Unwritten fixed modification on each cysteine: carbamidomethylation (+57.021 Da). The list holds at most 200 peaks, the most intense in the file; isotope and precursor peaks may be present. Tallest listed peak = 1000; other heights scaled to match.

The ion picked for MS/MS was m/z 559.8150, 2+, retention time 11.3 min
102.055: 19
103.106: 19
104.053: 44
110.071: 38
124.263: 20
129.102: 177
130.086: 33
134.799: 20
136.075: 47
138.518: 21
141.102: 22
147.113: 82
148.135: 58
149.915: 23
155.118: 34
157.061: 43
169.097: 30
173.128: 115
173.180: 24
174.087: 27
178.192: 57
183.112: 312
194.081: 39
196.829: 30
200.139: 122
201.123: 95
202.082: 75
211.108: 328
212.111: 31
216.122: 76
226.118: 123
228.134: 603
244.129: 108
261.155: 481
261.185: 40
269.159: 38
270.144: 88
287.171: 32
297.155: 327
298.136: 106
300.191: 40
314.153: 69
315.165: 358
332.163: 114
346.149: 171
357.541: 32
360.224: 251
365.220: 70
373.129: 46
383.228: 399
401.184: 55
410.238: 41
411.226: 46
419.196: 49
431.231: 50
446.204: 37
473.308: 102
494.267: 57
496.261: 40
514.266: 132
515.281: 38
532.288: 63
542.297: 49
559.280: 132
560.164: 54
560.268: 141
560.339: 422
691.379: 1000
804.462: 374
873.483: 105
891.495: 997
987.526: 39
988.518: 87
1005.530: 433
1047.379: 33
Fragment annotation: 147.11 y1, 261.16 y2, 360.22 y3, 473.31 y4, 691.38 y6, 804.46 y7, 891.50 y8, 1005.53 y9, 228.13 b2, 315.17 b3, 129.10 y1-H2O, 130.09 y1-NH3, 244.13 y2-NH3, 873.48 y8-H2O, 987.53 y9-H2O, 988.52 y9-NH3, 494.27 y9-H2O++, 211.11 b2-NH3, 297.16 b3-H2O, 298.14 b3-NH3, 410.24 b4-H2O, 411.23 b4-NH3, 200.14 a2, 287.17 a3, 173.13 int SL-CO, 174.09 int NS-CO, 183.11 int SL-H2O, 201.12 int SL, 202.08 int NS, 300.19 int SLV, 314.15 int SLM-H2O, 332.16 int SLM, 419.20 int SLMS, 431.23 int MSLV, 446.20 int NSLM, 104.05 imm(M), 212.11 b2-NH3 iso1
Best candidate: LNSLMSLVNK, 0.99
Matched intensity: 72%
Bonds covered: 8 of 9
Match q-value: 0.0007
Stretches of unproven order: M5-S6

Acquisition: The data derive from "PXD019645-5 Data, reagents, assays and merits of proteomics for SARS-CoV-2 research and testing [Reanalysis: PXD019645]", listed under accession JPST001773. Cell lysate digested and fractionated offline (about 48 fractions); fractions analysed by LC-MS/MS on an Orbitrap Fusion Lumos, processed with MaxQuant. Proteins were proteolysed with trypsin. Spectra from Orbitrap Fusion Lumos.